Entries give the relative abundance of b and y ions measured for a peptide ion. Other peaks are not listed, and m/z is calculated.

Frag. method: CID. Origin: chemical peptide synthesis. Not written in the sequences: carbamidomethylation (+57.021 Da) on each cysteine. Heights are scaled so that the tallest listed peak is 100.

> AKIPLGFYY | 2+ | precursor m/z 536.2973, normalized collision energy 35
182.081 14 y1
200.139 46 b2
313.223 39 b3
345.145 54 y2
410.276 4 b4
445.760 12 b8²⁺
492.213 5 y3
523.360 24 b5
549.234 9 y4
580.382 7 b6
662.318 5 y5
727.450 55 b7
759.371 97 y6
872.455 100 y7
890.513 43 b8

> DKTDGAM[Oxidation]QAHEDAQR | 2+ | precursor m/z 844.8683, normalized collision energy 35
303.178 2 y2
345.177 5 b3
374.215 35 y3
413.694 4 y7²⁺
460.204 24 b4
477.723 1 y8²⁺
489.242 7 y4
536.230 2 b10²⁺
551.241 6 y9²⁺
588.262 2 b6
600.751 4 b11²⁺
615.270 40 y11²⁺
618.284 29 y5
658.265 2 b12²⁺
693.783 7 b13²⁺
723.307 25 y13²⁺
755.343 61 y6
757.812 10 b14²⁺
787.355 88 y14²⁺
826.380 100 y7
863.356 2 b8
934.393 9 b9
954.439 24 y8
1071.452 12 b10
1101.474 19 y9
1172.511 1 y10
1200.495 19 b11
1229.533 60 y11
1315.522 24 b12
1344.560 10 y12
1514.618 13 b14

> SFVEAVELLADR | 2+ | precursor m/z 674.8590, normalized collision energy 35
235.108 11 b2
290.146 32 y2
334.176 11 b3
361.183 100 y3
463.219 11 b4
474.267 70 y4
534.256 24 b5
557.809 23 y10²⁺
587.351 45 y5
631.343 2 y11²⁺
633.324 37 b6
716.394 75 y6
762.367 29 b7
815.462 51 y7
875.451 53 b8
886.499 39 y8
988.535 92 b9
1015.542 43 y9
1059.572 38 b10
1114.610 24 y10
1174.599 6 b11

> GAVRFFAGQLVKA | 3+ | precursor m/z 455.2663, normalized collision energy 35
129.066 5 b2
215.655 4 y4²⁺
218.150 20 y2
228.134 5 b3
266.156 1 b5²⁺
279.684 12 y5²⁺
308.195 16 y6²⁺
317.218 40 y3
339.690 37 b6²⁺
343.713 12 y7²⁺
375.208 43 b7²⁺
384.235 38 b4
403.719 26 b8²⁺
417.248 9 y8²⁺
430.302 53 y4
467.748 35 b9²⁺
490.782 5 y9²⁺
524.290 49 b10²⁺
531.304 7 b5
558.361 17 y5
568.832 14 y10²⁺
573.825 100 b11²⁺
615.382 37 y6
618.367 63 y11²⁺
637.872 25 b12²⁺
653.885 1 y12²⁺
678.372 14 b6
686.420 23 y7
749.409 25 b7
806.431 9 b8
934.489 6 b9
980.556 1 y9
1047.573 2 b10
1146.642 5 b11

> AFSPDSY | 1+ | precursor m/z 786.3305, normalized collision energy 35
269.113 4 y2
306.145 2 b3
384.140 1 y3
481.193 100 y4
518.225 5 b5
568.225 54 y5
605.257 27 b6

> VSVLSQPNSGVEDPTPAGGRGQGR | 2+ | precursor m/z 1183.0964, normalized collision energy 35
584.794 1 y12²⁺
698.850 23 y14²⁺
855.454 1 y9
876.425 2 y18²⁺
1053.555 100 y11
1068.568 1 b11
1168.582 3 y12
1312.638 13 b13
1735.850 2 b18

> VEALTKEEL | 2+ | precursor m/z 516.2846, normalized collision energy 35
229.118 46 b2
261.145 3 y2
300.155 22 b3
386.216 3 b7²⁺
390.187 2 y3
402.229 2 y7²⁺
413.239 14 b4
450.737 22 b8²⁺
466.750 4 y8²⁺
619.330 43 y5
642.382 4 b6
732.414 23 y6
771.425 11 b7
803.451 100 y7
900.467 19 b8
932.494 4 y8

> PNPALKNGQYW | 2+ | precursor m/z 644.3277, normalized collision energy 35
205.097 4 y1
212.103 27 b2
309.156 1 b3
311.190 1 b6²⁺
368.160 14 y2
380.193 10 b4
490.253 2 y8²⁺
493.277 16 b5
496.219 2 y3
538.780 64 y9²⁺
542.283 13 b10²⁺
553.241 2 y4
595.801 14 y10²⁺
621.372 16 b6
667.283 5 y5
735.415 2 b7
792.436 2 b8
795.378 22 y6
908.462 17 y7
920.495 14 b9
979.500 6 y8
1076.552 100 y9
1083.558 6 b10

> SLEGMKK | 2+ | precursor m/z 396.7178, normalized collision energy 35
147.113 5 y1
201.123 30 b2
275.208 2 y2
296.660 4 y5²⁺
330.166 4 b3
353.202 10 y6²⁺
387.187 37 b4
406.248 2 y3
463.270 34 y4
518.228 6 b5
592.312 100 y5
646.323 2 b6
705.396 1 y6

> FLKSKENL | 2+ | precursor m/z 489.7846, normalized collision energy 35
246.145 3 y2
261.160 20 b2
359.708 46 y6²⁺
367.216 3 b6²⁺
375.187 3 y3
389.255 27 b3
416.250 29 y7²⁺
424.237 20 b7²⁺
476.287 3 b4
503.282 5 y4
590.314 54 y5
604.382 5 b5
718.409 100 y6
733.424 5 b6
831.493 7 y7
847.467 2 b7

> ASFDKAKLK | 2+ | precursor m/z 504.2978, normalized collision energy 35
147.113 5 y1
159.076 5 b2
260.197 20 y2
275.137 1 b5²⁺
294.216 6 y5²⁺
306.145 2 b3
310.656 4 b6²⁺
351.729 3 y6²⁺
374.703 3 b7²⁺
388.292 8 y3
421.172 33 b4
425.263 100 y7²⁺
431.245 20 b8²⁺
459.329 62 y4
468.779 79 y8²⁺
549.267 15 b5
587.424 52 y5
620.304 25 b6
702.451 40 y6
748.399 35 b7
849.519 27 y7
861.483 74 b8
936.551 3 y8